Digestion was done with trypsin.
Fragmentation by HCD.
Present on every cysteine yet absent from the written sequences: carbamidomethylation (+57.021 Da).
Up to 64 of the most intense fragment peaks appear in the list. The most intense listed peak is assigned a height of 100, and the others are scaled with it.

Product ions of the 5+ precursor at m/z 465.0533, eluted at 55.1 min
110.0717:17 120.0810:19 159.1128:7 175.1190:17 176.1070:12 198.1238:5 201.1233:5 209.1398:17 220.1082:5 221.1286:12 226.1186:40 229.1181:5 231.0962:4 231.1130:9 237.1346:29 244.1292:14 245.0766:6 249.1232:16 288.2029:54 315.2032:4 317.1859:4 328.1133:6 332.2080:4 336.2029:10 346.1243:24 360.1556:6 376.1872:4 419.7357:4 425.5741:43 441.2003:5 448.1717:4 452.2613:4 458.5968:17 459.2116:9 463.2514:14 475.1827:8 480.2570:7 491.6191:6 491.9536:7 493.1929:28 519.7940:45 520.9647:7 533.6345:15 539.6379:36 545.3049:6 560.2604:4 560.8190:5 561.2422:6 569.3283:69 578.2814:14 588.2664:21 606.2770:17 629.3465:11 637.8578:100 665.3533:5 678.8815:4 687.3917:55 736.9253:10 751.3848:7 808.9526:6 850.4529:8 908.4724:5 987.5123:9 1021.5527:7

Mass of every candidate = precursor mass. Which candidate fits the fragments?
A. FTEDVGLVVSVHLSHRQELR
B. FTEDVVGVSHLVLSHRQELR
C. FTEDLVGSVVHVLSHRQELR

Candidate C. Matched ions (b and y): 10 for A, 9 for B and 18 for C.

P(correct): 99%
Fragment annotation: 110.0717 immonium H | 120.0810 immonium F | 175.1190 y1 | 201.1233 internal-LS | 209.1398 internal-VH-CO | 221.1286 a2 | 226.1186 internal-VGS-H2O | 229.1181 internal-DL | 231.0962 internal-TE | 231.1130 b2-H2O | 237.1346 internal-VH | 244.1292 internal-VGS | 245.0766 internal-ED | 249.1232 b2 | 288.2029 y2 | 328.1133 internal-TED-H2O | 336.2029 internal-VVH | 346.1243 internal-TED | 360.1556 b3-H2O | 419.7357 y6^2 | 425.5741 y10^3 | 458.5968 y11^3 | 459.2116 internal-TEDL | 463.2514 y7^2 | 475.1827 b4-H2O | 491.6191 y12^3 | 491.9536 y12^3 13C | 493.1929 b4 | 519.7940 y8^2 | 539.6379 y14^3 | 545.3049 y4 | 560.8190 y9-NH3^2 | 569.3283 y9^2 | 578.2814 a5 | 588.2664 b5-H2O | 606.2770 b5 | 629.3465 y10-NH3^2 | 637.8578 y10^2 | 678.8815 y11-NH3^2 | 687.3917 y11^2 | 736.9253 y12^2 | 808.9526 y14^2 | 908.4724 y7-NH3 | 1021.5527 y8-NH3